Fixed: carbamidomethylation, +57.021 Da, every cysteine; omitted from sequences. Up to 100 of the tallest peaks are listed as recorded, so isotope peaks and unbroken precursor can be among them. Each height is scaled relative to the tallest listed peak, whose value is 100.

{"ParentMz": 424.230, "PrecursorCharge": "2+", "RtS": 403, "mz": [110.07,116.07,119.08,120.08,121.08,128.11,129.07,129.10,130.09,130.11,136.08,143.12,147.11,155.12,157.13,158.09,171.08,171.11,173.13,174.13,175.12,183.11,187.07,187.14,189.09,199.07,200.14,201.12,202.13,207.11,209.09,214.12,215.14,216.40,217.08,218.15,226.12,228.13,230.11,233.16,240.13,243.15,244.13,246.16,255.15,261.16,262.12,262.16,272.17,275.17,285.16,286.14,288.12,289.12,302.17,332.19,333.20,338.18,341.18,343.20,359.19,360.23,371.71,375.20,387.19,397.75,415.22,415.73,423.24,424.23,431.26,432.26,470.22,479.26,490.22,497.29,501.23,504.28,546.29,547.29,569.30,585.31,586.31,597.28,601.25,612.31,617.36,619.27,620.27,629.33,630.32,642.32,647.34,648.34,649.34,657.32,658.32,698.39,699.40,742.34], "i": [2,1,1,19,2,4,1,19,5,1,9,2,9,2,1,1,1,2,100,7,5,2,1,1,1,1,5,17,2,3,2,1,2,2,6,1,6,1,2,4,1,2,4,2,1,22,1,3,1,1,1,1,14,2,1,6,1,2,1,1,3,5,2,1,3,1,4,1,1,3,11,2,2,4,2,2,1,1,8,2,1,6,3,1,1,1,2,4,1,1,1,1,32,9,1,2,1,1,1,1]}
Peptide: SLTVDNAK - 0.95
Formula: C35H62N10O14; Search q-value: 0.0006
Fragment ions:
173.13  a2
647.34  y6
129.10  y1-18
201.12  b2
648.34  y6 isotope
147.11  y1
546.29  y5
174.13  a2 isotope
332.19  y3
200.14  y2-18
130.09  y1-17
415.22  precursor-18^2+
424.23  precursor^2+
183.11  b2-18
215.14  LT internal
547.29  y5 isotope
202.13  b2 isotope
371.71  y7-18^2+
415.73  precursor-18^2+ isotope
218.15  y2
333.20  y3 isotope
302.17  b3
130.11  y1-18 isotope
649.34  y6 2nd isotope
187.14  LT-28 internal

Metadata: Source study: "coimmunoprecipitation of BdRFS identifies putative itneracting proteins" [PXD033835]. Source organism: Brachypodium distachyon. Sample conditions: material: leaf; health: healthy; extract: co-immunoprecipitation eluate, in-gel trypsin digest. Enzyme used for proteolysis: trypsin. Acquisition: HCD on Q Exactive HF.